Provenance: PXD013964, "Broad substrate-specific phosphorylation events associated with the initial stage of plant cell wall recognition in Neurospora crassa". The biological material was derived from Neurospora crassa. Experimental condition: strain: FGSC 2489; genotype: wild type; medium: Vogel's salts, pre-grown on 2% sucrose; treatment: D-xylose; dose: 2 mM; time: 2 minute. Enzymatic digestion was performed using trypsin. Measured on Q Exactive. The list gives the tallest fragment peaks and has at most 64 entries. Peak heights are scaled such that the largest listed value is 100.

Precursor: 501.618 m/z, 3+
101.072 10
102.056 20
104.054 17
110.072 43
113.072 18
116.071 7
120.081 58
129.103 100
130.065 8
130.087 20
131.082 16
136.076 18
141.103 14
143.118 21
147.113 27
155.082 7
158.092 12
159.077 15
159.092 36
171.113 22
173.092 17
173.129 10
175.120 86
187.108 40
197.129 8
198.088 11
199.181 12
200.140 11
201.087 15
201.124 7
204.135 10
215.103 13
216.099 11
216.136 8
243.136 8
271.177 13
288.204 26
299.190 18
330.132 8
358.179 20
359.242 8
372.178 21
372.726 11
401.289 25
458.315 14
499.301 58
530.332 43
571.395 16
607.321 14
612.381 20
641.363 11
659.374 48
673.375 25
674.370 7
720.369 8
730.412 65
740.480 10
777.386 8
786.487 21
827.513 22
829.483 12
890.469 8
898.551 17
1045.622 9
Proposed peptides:
* ASGLEFASKLPVQR: 0.99
PTMs: none; Molecular formula: C67H111N19O20; Cleavages seen: 9 of 13; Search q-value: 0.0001; Species: Neurospora crassa; Precursor neutral mass: 1501.832 Da
Peaks accounted for: 101.072 imm. Q | 102.056 imm. E | 120.081 imm. F | 131.082 a2 | 158.092 y1-17 | 159.077 b2 | 175.120 y1 | 198.088 b3-18 | 216.099 b3 | 499.301 y4 | 612.381 y5 | 740.480 y6 | 827.513 y7 | 898.551 y8 | 1045.622 y9
Probable second peptide in the scan: KKEVGMVAEELLR [z=3] - 288.204 y2 | 401.289 y3 | 530.332 y4 | 659.374 y5 | 673.375 b6 | 730.412 y6 | 829.483 y7